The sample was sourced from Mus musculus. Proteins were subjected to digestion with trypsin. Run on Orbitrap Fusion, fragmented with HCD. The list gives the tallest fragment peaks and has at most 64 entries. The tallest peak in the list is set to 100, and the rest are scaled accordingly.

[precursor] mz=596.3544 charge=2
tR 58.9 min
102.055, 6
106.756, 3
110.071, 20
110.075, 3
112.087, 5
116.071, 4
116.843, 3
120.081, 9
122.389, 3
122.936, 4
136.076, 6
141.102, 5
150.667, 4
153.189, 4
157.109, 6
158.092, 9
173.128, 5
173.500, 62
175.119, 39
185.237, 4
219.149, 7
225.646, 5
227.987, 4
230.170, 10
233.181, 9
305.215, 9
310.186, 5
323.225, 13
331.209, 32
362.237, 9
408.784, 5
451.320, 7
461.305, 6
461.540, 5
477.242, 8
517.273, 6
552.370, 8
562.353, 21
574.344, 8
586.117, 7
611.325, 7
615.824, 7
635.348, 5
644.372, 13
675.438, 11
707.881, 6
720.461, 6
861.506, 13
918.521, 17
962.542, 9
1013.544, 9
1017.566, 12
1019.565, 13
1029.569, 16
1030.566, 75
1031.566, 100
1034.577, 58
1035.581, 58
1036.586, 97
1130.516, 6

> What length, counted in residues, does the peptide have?
9 residues long.

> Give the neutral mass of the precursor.
Using (m/z − 1.00728) × 2, the mass is 1190.694 Da.

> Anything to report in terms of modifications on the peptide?
Yes. To be listed: a TMTpro tag on the N-terminus.

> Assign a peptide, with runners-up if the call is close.
#1 (tmtpro)-GVTIGEGVR [99%]

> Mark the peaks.
102.055 [Imm-E], 112.087 [Imm-R-NH3], 157.109 [y1-H2O], 158.092 [y1-NH3], 175.119 [y1], 305.215 [tag ion], 331.209 [y3], 362.237 [b1], 461.305 [b2], 517.273 [y5], 562.353 [b3], 675.438 [b4], 861.506 [b6], 918.521 [b7]

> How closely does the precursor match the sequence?
Calculated m/z: 596.3545; error: -0.1 ppm.